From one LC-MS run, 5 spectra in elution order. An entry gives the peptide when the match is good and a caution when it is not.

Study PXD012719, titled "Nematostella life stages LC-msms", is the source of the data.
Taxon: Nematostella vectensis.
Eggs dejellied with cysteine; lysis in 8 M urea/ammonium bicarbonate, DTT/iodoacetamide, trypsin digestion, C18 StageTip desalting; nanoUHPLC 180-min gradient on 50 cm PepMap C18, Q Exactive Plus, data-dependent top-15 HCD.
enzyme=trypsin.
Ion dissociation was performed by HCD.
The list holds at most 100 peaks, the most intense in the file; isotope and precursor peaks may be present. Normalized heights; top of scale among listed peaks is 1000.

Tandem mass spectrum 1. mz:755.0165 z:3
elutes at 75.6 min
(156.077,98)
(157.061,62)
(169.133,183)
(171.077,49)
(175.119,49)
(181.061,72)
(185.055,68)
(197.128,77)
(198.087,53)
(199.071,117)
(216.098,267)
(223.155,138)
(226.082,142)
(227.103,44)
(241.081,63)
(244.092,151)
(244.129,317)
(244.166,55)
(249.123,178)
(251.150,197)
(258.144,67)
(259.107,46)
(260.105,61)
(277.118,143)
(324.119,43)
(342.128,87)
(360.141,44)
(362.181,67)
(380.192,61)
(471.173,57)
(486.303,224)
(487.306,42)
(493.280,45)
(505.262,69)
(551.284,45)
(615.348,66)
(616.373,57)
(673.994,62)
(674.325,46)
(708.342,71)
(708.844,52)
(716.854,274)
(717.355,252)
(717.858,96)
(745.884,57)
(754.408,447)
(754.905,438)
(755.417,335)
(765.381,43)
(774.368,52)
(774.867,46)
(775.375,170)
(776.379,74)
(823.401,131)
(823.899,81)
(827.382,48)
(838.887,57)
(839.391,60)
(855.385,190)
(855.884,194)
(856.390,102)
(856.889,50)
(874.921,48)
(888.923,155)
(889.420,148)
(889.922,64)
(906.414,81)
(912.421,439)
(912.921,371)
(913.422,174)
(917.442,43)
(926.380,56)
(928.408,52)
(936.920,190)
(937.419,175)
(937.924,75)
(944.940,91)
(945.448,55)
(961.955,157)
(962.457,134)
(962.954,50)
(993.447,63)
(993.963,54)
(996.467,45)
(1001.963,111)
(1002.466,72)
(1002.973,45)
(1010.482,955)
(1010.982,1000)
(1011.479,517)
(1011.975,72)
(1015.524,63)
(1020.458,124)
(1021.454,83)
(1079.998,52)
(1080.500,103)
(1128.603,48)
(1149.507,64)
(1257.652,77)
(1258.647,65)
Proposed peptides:
* EFIYGGC[Carbamidomethyl]NGNLNRFDTQEK isolated at M+1 - fairly high, 90%
Explained intensity: 14%
Protein match: BPTI/Kunitz inhibitor domain-containing protein (NEMVEDRAFT_v1g102600, A7S322)
Order taken from the database: E1-F2, G5-D15, T16-K19
Peaks accounted for: 505.262 y4; 855.385 y15 2+; 936.920 y16 2+; 277.118 b2; 258.144 y2-H2O; 244.129 y4-H2O 2+; 928.408 y16-NH3 2+; 259.107 b2-H2O; 249.123 a2; 855.884 y15 2+ iso1; 856.390 y15 2+ iso2; 856.889 y15 2+ iso3; 937.419 y16 2+ iso1; 937.924 y16 2+ iso2

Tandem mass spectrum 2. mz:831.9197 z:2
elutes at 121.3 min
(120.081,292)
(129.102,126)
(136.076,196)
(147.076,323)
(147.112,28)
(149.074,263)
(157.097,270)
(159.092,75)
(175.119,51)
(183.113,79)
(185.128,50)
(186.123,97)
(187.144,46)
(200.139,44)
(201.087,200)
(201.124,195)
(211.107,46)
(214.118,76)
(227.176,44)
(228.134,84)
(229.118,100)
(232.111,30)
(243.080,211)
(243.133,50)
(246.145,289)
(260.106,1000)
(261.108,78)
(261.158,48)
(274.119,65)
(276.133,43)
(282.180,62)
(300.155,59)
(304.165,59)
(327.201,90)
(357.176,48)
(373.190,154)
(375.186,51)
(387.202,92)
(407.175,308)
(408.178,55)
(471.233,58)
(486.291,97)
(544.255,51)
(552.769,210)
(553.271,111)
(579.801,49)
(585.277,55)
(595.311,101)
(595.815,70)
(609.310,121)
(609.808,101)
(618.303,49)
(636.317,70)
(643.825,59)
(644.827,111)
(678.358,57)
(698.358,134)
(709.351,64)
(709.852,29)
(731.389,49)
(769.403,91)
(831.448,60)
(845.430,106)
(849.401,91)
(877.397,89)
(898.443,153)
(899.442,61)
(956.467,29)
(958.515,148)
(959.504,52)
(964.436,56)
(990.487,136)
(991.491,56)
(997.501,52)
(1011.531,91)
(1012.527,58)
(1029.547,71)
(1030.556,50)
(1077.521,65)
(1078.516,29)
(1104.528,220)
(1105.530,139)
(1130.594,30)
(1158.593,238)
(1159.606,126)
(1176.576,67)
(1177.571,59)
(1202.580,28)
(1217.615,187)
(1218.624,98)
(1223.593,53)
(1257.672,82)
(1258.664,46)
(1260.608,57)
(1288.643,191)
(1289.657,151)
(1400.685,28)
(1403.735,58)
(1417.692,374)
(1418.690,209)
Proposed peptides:
* MQFLGYHLNIAEVGA - high, 99%
Precursor mass error: +0.8 ppm
Explained intensity: 63%
Protein match: Vitellogenin (NEMVEDRAFT_v1g205229, A7S177)
Order taken from the database: M1-Q2, L4-H7, G14-A15
Peaks accounted for: 147.076 y2; 246.145 y3; 375.186 y4; 1403.735 y13; 260.106 b2; 407.175 b3; 877.397 b7; 990.487 b8; 1104.528 b9; 552.769 b9 2+; 1217.615 b10; 609.310 b10 2+; 1288.643 b11; 644.827 b11 2+; 1417.692 b12; 709.351 b12 2+; 228.134 y3-H2O; 357.176 y4-H2O; 769.403 y8-NH3; 243.080 b2-NH3; 544.255 b9-NH3 2+; 636.317 b11-NH3 2+; 232.111 a2; 129.102 int VG-CO; 157.097 int VG; 185.128 int IA; 201.087 int AE; 201.124 int EV-CO; 211.107 int EV-H2O; 229.118 int EV; 261.158 int FL; 276.133 int QF; 300.155 int AEV; 471.233 int LGYH; 120.081 imm F; 136.076 imm Y; 261.108 b2 iso1; 408.178 b3 iso1; 553.271 b9 2+ iso1; 609.808 b10 2+ iso1; 709.852 b12 2+ iso1; 991.491 b8 iso1; 1105.530 b9 iso1; 1218.624 b10 iso1; 1289.657 b11 iso1; 1418.690 b12 iso1

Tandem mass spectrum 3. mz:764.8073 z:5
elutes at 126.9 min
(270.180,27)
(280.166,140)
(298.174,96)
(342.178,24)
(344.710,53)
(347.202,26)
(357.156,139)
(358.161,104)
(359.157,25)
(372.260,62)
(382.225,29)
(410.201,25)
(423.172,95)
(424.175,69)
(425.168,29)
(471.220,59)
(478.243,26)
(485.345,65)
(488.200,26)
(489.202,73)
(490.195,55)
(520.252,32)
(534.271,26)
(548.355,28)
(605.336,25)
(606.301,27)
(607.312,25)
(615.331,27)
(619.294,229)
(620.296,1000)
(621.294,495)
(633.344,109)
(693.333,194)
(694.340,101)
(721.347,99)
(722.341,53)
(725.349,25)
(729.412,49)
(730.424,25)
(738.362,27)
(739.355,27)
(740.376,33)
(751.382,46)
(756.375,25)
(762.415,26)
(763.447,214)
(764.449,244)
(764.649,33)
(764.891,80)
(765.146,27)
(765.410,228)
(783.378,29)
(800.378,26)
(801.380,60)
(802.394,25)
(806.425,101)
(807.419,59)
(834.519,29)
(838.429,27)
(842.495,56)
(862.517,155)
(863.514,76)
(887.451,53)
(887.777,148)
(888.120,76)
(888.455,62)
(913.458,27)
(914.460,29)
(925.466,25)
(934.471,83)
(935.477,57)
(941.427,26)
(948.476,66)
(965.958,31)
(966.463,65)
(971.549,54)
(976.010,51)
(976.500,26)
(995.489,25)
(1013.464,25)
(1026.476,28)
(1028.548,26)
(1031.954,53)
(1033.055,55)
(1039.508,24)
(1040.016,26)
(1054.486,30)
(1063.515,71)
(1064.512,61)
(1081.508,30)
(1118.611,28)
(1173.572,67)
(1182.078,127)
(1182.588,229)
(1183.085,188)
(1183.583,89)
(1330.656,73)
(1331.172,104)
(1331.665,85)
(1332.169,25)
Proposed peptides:
* HILIATGGVPSLPSIPGFEHGITSDGFFELEDLPKK isolated at M+1 - fairly high, 90%
Explained intensity: 21%
Protein match: Glutathione reductase (NEMVEDRAFT_v1g164144, A7RYC0)
Order taken from the database: H1-A5, T6-G8, P10-L12, P13-I15, P16-G26, E31-D32, P34-K36
Peaks accounted for: 372.260 y3; 485.345 y4; 729.412 y6; 842.495 y7; 971.549 y8; 1118.611 y9; 633.344 y10 2+; 1182.078 y21 2+; 1330.656 y24 2+; 887.451 y24 3+; 548.355 b5; 382.225 b8 2+; 862.517 b9; 1173.572 y21-NH3 2+; 344.710 b7-H2O 2+; 834.519 a9; 863.514 b9 iso1; 1182.588 y21 2+ iso1; 1183.085 y21 2+ iso2; 1183.583 y21 2+ iso3

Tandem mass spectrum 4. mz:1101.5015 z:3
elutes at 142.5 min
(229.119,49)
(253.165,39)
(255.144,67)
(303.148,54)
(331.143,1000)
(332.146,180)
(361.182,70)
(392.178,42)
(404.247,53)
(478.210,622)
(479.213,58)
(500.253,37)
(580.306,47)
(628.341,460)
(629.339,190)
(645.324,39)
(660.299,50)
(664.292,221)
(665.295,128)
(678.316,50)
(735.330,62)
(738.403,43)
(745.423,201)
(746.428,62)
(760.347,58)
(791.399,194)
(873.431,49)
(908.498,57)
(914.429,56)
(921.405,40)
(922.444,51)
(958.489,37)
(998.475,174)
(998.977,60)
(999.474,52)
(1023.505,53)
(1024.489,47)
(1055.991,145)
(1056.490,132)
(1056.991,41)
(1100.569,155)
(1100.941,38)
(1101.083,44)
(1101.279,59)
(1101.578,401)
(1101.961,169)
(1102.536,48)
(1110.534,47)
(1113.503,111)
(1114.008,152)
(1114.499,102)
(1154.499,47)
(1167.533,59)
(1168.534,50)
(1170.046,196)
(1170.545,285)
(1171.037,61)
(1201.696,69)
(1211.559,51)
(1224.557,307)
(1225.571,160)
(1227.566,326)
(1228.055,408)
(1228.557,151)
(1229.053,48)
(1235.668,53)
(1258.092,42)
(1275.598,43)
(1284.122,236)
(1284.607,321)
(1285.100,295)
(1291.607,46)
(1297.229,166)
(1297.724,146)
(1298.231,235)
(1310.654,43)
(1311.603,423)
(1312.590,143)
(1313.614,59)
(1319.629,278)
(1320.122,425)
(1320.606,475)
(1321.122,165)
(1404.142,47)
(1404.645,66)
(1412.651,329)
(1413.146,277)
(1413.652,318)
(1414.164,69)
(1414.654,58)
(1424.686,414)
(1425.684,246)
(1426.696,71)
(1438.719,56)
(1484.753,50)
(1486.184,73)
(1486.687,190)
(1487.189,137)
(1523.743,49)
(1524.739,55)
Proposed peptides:
* AAC[Carbamidomethyl]KDDGLMLAHEGPC[Carbamidomethyl]PTSDFPRPIC[Carbamidomethyl]C[Carbamidomethyl]PK isolated at M+2 - low, 45%
* anything else - low, 55%
Peaks accounted for: 645.324 y10 2+; 1113.503 y19 2+; 1170.046 y20 2+; 1320.606 y23 2+; 1412.651 b13; 735.330 b14 2+; 1312.590 b24 2+; 660.299 y5-NH3; 1311.603 y23-H2O 2+; 1114.008 y19 2+ iso1; 1170.545 y20 2+ iso1; 1171.037 y20 2+ iso2; 1413.652 b13 iso1; 1414.654 b13 iso2

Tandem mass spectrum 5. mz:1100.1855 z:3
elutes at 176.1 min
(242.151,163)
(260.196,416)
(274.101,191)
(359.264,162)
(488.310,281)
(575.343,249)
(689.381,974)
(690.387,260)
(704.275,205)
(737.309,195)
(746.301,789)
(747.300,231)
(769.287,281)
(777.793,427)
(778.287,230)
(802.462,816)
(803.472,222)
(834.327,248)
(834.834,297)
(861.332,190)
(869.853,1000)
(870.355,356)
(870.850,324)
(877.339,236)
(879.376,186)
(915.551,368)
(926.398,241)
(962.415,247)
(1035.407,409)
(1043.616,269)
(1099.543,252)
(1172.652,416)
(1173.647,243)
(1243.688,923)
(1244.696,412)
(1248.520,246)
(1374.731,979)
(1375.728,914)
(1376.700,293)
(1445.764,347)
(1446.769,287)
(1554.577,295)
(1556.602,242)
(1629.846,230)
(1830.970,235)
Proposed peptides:
* MPTDSDVMSAMDSGELALAMAEQLLNSEVLK isolated at M+2 - high, 98%
Explained intensity: 65%
Protein match: Uncharacterized protein (NEMVEDRAFT_v1g183746, A7RZG4)
Order taken from the database: M1-V7, S9-A10, M11-E15, L16-L18, L30-K31
Peaks accounted for: 260.196 y2; 359.264 y3; 488.310 y4; 575.343 y5; 689.381 y6; 802.462 y7; 915.551 y8; 1043.616 y9; 1172.652 y10; 1243.688 y11; 1374.731 y12; 1445.764 y13; 746.301 b7; 877.339 b8; 1035.407 b10; 1554.577 b15; 242.151 int QL; 274.101 int SGE; 690.387 y6 iso1; 747.300 b7 iso1; 803.472 y7 iso1; 1173.647 y10 iso1; 1244.696 y11 iso1; 1375.728 y12 iso1; 1446.769 y13 iso1